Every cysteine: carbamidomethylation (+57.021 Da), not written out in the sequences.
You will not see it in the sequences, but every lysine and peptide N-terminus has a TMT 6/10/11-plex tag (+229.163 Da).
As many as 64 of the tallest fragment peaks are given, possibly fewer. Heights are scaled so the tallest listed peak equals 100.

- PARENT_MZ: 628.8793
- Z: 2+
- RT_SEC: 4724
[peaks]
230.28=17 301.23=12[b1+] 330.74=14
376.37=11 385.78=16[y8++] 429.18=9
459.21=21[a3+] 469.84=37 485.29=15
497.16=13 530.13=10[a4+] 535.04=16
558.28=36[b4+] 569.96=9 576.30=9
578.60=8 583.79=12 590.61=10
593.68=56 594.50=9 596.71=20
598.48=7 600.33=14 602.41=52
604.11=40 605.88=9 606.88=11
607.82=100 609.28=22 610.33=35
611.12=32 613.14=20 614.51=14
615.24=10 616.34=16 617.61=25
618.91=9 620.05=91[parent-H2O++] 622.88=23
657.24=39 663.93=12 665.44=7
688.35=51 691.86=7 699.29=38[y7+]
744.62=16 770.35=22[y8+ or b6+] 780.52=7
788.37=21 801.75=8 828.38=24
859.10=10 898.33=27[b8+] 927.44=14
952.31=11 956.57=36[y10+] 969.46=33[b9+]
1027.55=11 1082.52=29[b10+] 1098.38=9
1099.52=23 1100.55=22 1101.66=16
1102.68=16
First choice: AADALVAGAIR - 0.70; or QEAVALLQR - 0.15; or AADAVLAGAIR - 0.10

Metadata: The sample derives from Mus musculus. Proteins were subjected to digestion with trypsin. Fragment ions were generated by CID. MS2 resolution: low (0.5 m/z tolerance).